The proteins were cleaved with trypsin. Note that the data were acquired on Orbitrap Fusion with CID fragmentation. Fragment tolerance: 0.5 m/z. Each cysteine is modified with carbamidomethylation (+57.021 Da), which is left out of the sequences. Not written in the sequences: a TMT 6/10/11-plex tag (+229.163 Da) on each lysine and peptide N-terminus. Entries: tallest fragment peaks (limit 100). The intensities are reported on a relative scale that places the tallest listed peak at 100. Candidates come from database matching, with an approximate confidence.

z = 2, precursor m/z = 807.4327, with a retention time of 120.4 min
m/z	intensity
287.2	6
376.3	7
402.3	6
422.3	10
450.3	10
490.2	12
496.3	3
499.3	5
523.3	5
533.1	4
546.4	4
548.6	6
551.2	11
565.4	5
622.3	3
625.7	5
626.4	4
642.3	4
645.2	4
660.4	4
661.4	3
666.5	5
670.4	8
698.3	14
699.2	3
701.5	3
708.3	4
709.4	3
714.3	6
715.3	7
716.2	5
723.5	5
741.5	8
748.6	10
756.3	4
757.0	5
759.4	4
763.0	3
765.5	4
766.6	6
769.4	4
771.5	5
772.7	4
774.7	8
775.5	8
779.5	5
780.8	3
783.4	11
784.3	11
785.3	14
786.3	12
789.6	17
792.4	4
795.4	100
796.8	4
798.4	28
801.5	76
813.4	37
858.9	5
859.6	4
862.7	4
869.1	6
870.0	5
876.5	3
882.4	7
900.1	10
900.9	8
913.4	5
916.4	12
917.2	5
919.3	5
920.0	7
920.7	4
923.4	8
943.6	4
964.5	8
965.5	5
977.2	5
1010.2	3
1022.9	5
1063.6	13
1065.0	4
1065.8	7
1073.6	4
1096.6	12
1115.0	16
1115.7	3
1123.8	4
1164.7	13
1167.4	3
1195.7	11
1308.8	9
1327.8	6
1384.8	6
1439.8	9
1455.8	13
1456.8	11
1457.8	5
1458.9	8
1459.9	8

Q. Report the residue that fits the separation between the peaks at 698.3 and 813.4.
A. Between the peaks lies a gap of 115.1, matching aspartate (D), for which the residue mass is 115.0.

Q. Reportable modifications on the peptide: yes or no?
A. None to report.

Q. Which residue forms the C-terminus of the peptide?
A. R, arginine.

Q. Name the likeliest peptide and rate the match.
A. GYTFDSPVVLMR (0.99)

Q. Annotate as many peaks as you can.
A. 287.2 b1+; 402.3 y3-NH3+; 422.3 a2+; 450.3 b2+; 523.3 a3+; 551.2 b3+; 670.4 a4+; 698.3 b4+; 699.2 b4+ isotope; 783.4 y7-H2O+; 795.4 b5-H2O+; 798.4 precursor-H2O++; 801.5 y7+; 813.4 b5+; 882.4 b6-H2O+; 916.4 y8+; 917.2 y8+ isotope; 1063.6 y9+; 1096.6 b8+; 1164.7 y10+; 1195.7 b9+; 1308.8 b10+; 1327.8 y11+; 1439.8 b11+